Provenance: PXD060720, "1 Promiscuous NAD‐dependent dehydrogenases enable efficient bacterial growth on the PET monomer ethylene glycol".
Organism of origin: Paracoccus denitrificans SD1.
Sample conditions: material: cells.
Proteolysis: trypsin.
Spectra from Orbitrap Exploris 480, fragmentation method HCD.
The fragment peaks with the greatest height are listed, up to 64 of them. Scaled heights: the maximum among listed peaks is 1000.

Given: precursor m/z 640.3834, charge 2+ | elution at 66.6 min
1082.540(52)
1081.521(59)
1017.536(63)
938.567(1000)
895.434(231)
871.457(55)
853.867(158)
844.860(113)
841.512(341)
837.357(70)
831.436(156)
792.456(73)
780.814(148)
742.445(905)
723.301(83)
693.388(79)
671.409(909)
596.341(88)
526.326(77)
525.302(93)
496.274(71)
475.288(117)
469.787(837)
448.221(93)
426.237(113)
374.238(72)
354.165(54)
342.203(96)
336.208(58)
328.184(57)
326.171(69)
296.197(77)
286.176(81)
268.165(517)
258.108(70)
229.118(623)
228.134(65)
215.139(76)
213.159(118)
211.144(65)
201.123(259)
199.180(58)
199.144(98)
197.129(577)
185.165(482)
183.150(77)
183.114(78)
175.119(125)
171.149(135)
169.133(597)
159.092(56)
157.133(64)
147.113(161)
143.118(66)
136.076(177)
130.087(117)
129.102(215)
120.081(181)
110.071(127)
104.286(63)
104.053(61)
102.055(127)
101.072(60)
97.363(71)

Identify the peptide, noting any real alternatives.
LDLPVAPVTGAVK
Est. probability: 99%
Not ruled out: none

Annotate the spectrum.
147.11 y1, 374.24 y4, 475.29 y5, 671.41 y7, 336.21 y7++, 742.45 y8, 841.51 y9, 938.57 y10, 469.79 y10++, 526.33 y11++, 229.12 b2, 342.20 b3, 129.10 y1-H2O, 130.09 y1-NH3, 201.12 a2, 169.13 int(PV-CO), 183.15 int(LP-CO), 197.13 int(PV), 211.14 int(LP), 228.13 int(GAV), 268.17 int(PVA), 326.17 int(DLP), 426.24 int(PVTGA), 525.30 int(PVTGAV)